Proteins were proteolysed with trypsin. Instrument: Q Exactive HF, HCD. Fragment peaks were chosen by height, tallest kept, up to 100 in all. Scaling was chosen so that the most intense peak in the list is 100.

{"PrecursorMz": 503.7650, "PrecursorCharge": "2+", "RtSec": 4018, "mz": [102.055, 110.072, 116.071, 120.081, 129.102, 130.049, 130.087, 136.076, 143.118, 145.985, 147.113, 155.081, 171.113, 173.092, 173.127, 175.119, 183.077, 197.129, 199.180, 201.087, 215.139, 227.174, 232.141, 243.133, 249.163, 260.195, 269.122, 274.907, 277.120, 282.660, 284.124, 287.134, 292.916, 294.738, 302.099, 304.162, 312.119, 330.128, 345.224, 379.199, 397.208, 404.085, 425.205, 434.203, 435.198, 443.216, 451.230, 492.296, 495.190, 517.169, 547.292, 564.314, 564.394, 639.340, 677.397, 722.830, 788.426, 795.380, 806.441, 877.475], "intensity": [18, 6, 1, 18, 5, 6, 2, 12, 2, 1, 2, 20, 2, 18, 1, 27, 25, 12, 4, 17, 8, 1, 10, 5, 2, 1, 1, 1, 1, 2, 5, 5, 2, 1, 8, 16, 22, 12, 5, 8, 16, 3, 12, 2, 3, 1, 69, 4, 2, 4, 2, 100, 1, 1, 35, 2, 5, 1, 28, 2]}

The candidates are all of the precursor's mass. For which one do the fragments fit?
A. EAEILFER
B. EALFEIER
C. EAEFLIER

Best fit: A

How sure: secure, 99%
Ion assignments: 102.055 is a1 | 120.081 is F immonium | 173.092 is a2 | 175.119 is y1 | 183.077 is b2-H2O | 199.180 is int. IL-CO | 201.087 is b2 | 215.139 is int. EI-CO | 227.174 is int. IL | 243.133 is int. EI | 277.120 is int. FE | 282.660 is y4++ | 287.134 is y2-NH3 | 304.162 is y2 | 312.119 is b3-H2O | 330.128 is b3 | 425.205 is b4-H2O | 434.203 is y3-NH3 | 443.216 is b4 | 451.230 is y3 | 547.292 is y4-NH3 | 564.314 is y4 | 677.397 is y5 | 788.426 is y6-H2O | 806.441 is y6 | 877.475 is y7